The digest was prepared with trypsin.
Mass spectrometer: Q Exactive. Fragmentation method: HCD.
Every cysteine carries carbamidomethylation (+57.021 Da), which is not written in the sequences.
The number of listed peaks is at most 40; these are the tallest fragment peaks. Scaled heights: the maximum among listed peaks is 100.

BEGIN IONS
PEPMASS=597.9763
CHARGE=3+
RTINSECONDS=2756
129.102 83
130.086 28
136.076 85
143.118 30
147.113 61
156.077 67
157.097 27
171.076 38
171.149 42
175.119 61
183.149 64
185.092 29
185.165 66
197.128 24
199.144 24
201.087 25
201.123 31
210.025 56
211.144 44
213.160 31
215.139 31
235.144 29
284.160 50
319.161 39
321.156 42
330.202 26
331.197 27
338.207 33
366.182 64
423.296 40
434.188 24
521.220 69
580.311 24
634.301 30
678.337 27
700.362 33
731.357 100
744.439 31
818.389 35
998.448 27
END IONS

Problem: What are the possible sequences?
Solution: VLSHPPITESPLSN(+0.98)GDK
P(correct): 99%

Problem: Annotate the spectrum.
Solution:
y1-H2O 129.102
y1-NH3 130.086
y1 147.113
a2 185.165
b2 213.160
y3 319.161
y7++ 366.182
y4 434.188
y5 521.220
y6 634.301
y13++ 678.337
y7 731.357
b7 744.439
y8 818.389

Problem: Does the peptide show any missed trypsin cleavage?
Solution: There are none.